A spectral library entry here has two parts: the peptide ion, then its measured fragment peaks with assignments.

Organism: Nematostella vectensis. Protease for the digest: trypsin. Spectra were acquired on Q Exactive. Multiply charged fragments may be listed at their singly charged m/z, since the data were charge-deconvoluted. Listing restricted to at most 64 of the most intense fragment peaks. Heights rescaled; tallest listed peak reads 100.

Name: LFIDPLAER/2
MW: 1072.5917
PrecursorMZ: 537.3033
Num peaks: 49
84.045 5 imm. E-H2O
84.081 2
86.097 60 imm. L/I
87.056 1
101.071 3
102.055 3 imm. E
110.072 2
120.081 46 imm. F
128.107 2
129.102 3
130.086 1
133.043 2
136.076 3
147.113 2
159.092 4
173.128 7
175.119 8 y1+
183.112 2
183.149 3 PL-CO internal
187.086 1
193.097 2
201.123 5 ID-CO internal
211.143 3 PL internal
228.134 1
229.118 4 ID internal
230.128 1
233.165 67 a2+
261.160 38 b2+
282.181 1 PLA internal
301.128 1
316.149 1
375.200 3 y3+
376.184 3 FID internal
384.701 1
488.274 3
519.220 1
568.310 2 b5-H2O+
585.335 100 y5+
621.348 2
635.389 1
700.363 19 y6+
718.424 2
736.434 2
813.445 29 y7+
817.490 1
835.500 1
846.408 2
960.511 5 y8+
1312.715 2
Reliability: 99%

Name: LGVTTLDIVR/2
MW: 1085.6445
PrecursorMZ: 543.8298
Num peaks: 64
84.045 6
84.081 4
86.097 100 imm. L/I
101.071 4
102.056 3
110.072 34
120.081 20
129.103 13 GV-CO internal
136.075 8
138.066 6
143.118 8 a2+
147.113 4
157.097 4 GV internal
158.092 3 y1-NH3+
159.092 5
171.113 30 b2+
173.128 7 VT-CO internal
175.119 22 y1+
178.134 4
183.113 4 VT-H2O internal
185.092 6 TT-H2O internal
187.144 7 TL-CO internal
197.128 3 TL-H2O internal
199.180 5
201.123 11 VT internal
203.102 5 TT internal
215.140 7 TL internal
221.128 13
223.155 34
225.160 6
240.134 4 GVT-H2O internal
249.123 4
251.150 16
258.144 6 GVT internal
270.181 10 b3+
274.186 5 y2+
284.139 4
298.176 3
333.188 4
346.222 4
353.218 5 b4-H2O+
371.228 4 b4+
386.215 3
387.272 16 y3+
434.234 4
440.765 4
502.298 22 y4+
505.272 5
615.382 27 y5+
619.311 6
716.430 43 y6+
720.365 10
722.393 5
773.445 3
781.449 5
781.456 10
817.477 83 y7+
819.471 3
835.482 30
898.536 3 y8-H2O+
916.544 7 y8+
948.562 7
955.554 7 y9-H2O+
973.566 25 y9+
Reliability: 99%

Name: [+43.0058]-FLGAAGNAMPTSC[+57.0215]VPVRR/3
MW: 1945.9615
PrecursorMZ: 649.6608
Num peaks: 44
136.076 2
163.087 19 a1+
171.113 2 LG internal
175.119 6 y1+
187.108 2
191.081 20 b1+
233.165 5
243.108 2 AGN internal
282.181 5
300.156 2
300.191 1
304.166 11 b2+
318.181 3
361.187 20 b3+
394.176 2
425.175 2
432.222 5 b4+
448.230 5
660.346 5
677.298 7
697.450 1
773.421 4
785.353 6
792.325 15
884.419 2
885.423 6
891.395 11
943.518 2
959.485 12
998.510 3
1054.545 7 y9-NH3+
1058.558 4
1071.573 15 y9+
1071.581 3
1202.611 8 y10+
1273.644 8 y11+
1387.690 9 y12+
1427.698 1 y13-NH3+
1444.714 56 y13+
1515.749 52 y14+
1586.788 22 y15+
1626.788 6 y16-NH3+
1643.808 100 y16+
1756.891 28 y17+
Reliability: 85%